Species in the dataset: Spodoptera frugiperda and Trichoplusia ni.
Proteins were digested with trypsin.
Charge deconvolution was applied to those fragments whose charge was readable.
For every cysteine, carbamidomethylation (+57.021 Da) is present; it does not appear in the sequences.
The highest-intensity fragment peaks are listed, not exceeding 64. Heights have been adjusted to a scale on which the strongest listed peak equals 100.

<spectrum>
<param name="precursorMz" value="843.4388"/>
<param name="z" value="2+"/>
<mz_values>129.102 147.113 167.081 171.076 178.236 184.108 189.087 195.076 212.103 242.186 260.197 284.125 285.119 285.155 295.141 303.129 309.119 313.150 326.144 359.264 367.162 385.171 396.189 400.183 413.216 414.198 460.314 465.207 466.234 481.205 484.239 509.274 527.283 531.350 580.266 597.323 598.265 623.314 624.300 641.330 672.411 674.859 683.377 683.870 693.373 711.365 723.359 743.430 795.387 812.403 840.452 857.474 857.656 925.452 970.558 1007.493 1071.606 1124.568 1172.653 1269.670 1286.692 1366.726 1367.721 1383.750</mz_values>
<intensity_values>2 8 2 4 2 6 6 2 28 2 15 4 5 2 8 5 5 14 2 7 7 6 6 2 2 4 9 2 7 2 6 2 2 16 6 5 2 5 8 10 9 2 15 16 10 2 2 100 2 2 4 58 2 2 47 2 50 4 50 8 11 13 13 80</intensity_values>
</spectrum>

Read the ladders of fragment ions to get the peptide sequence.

Neutral precursor mass: 1684.863 Da, from m/z 843.4388 at charge 2+.

y ions in order from the C-terminus, measured from water plus a proton (19.018):
y1 147.113: +128.095 = K
y2 260.197: +113.084 = L/I
y3 359.264: +99.067 = V
y4 460.314: +101.050 = T
y5 531.350: +71.036 = A
y7 743.430: +212.080 = possibly D + P
y8 857.474: +114.044 = N
y9 970.558: +113.084 = L/I
y10 1071.606: +101.048 = T
y11 1172.653: +101.047 = T
y12 1286.692: +114.039 = N
y13 1383.750: +97.058 = P
Subtracting the last y ion from MH+: 302.12 = a gap that this step does not resolve

Beginning at a proton (1.007), read the b ions from the N-terminus:
b2 189.087: +188.080 = possibly G + M, or S + T
b3 303.129: +114.042 = N
b4 400.183: +97.054 = P

Combined: {188.080}NPNTTLN{212.080}ATVLK. These steps give only the mass of each gap. Mass does not tell L from I, so L stands for either.

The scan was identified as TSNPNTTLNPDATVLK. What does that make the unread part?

188.080 Da is TS, whose residues add up to 188.080.
212.080 Da is PD, whose residues add up to 212.080.
Whole peptide: calculated 1684.863 Da, measured 1684.863.

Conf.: firm
Labelled peaks: y1-H2O+ (129.102), y1+ (147.113), b2-H2O+ (171.076), internal NP-CO (184.108), b2+ (189.087), internal NP (212.103), y2-H2O+ (242.186), y2+ (260.197), internal PDA (284.125), b3-H2O+ (285.119), internal PNT-H2O (295.141), b3+ (303.129), internal PNT (313.150), internal NPN (326.144), y3+ (359.264), internal PDAT (385.171), b4+ (400.183), internal PNTT (414.198), y4+ (460.314), internal PDATV (484.239), internal PNTTL (527.283), y5+ (531.350), internal PDATVL (597.323), internal PNTTLN (641.330), y13-H2O++ (683.377), y13-NH3++ (683.870), y7+ (743.430), y8-NH3+ (840.452), y8+ (857.474), y9+ (970.558), y10+ (1071.606), y11+ (1172.653), y12-NH3+ (1269.670), y12+ (1286.692), y13-NH3+ (1366.726), y13-NH3+ isotope (1367.721), y13+ (1383.750)